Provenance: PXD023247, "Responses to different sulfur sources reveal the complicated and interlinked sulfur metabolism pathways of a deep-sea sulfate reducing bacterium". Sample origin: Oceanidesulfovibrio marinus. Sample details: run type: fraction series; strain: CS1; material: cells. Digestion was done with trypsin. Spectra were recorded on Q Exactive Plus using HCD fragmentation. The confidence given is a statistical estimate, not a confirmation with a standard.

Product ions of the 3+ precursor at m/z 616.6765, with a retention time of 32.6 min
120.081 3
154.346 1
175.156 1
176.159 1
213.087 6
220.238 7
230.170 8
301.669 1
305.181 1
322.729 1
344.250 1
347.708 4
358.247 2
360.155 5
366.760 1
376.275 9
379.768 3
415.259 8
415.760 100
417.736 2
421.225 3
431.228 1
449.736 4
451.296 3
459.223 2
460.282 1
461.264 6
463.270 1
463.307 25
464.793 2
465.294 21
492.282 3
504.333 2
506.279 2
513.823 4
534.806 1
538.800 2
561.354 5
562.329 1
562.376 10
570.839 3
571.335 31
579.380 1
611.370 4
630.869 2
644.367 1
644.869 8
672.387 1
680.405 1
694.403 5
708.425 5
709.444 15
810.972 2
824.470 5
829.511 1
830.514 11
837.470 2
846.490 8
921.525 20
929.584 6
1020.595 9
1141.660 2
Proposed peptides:
- (tmt)-VLHDM(ox)GLEFGQK(tmt), probability 0.90
PTMs: a TMT 6/10/11-plex tag on the N-terminus, oxidation on M5 and a TMT 6/10/11-plex tag on K12
Theoretical neutral mass: 1847.0017 Da
Matched intensity: 13%
Backbone bonds with an ion: 9 of 11
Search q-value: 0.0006
Protein: DNA-directed RNA polymerase subunit alpha (rpoA, A0A6P1ZEJ3)
Species: Oceanidesulfovibrio marinus
Precursor neutral mass: 1847.008 Da
Residues whose order the peaks leave open: V1-H3
Assigned peaks: imm. F 120.081, cleaved tag 230.170, b4²⁺ 347.708, y1 376.275, b5²⁺ 421.225, b6²⁺ 449.736, y2 504.333, b7²⁺ 506.279, y3 561.354, b3 579.380, b4 694.403, y4 708.425, y5 837.470
Likely also present: (tmt)-K(tmt)GADVPDFVSK(tmt), 3+, precursor 617.37. Ions: y2 463.307, y3 562.376, y4 709.444, y5 824.470, b4 830.514, y6 921.525, b5 929.584, y7 1020.595, b7 1141.660